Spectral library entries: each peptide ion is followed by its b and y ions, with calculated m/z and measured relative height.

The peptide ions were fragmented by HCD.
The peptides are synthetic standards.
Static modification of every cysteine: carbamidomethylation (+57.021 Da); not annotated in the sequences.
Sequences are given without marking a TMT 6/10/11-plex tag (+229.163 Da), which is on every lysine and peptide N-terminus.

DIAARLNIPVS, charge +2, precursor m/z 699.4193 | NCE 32
205.118 : 5 y2
302.171 : 65 y3
345.197 : 36 b1
378.732 : 13 b5++
415.255 : 5 y4
435.274 : 3 b6++
458.281 : 15 b2
492.295 : 42 b7++
529.318 : 13 b3
548.837 : 64 b8++
597.364 : 68 b9++
600.355 : 11 b4
646.898 : 100 b10++
756.457 : 5 b5
798.483 : 4 y7
869.520 : 11 y8
940.557 : 25 y9
983.584 : 16 b7
1053.641 : 46 y10
1096.668 : 45 b8

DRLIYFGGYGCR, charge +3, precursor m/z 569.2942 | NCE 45
175.119 : 100 y1
251.153 : 72 b2++
307.695 : 9 b3++
335.150 : 8 y2
345.197 : 29 b1
364.237 : 11 b4++
392.171 : 16 y3
445.768 : 10 b5++
501.298 : 10 b2
547.813 : 21 b7++
555.234 : 5 y4
576.324 : 19 b8++
612.256 : 14 y5
614.382 : 9 b3
669.277 : 58 y6
681.343 : 9 y11++
816.346 : 30 y7
890.530 : 5 b5
979.409 : 23 y8
1092.493 : 9 y9
1151.641 : 10 b8
1205.577 : 8 y10

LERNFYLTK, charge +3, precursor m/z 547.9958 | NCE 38
239.165 : 2 y2++
295.707 : 2 y3++
314.703 : 35 b3++
343.254 : 14 b1
371.724 : 22 b4++
376.276 : 56 y1
445.258 : 12 b5++
472.297 : 19 b2
477.323 : 100 y2
526.790 : 21 b6++
583.332 : 15 b7++
585.845 : 13 y7++
590.407 : 61 y3
628.398 : 3 b3
633.856 : 7 b8++
650.367 : 6 y8++
742.441 : 52 b4
753.471 : 23 y4
889.509 : 2 b5
900.539 : 8 y5
1014.582 : 6 y6
1052.573 : 4 b6
1165.657 : 3 b7
1266.704 : 2 b8

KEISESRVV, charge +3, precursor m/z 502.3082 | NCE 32
118.086 : 8 y1
217.155 : 7 y2
294.218 : 11 b1++
358.739 : 52 b2++
373.256 : 2 y3
415.281 : 26 b3++
458.797 : 16 b4++
460.288 : 57 y4
523.318 : 100 b5++
566.834 : 13 b6++
589.330 : 4 y5
789.446 : 10 y7
918.489 : 6 y8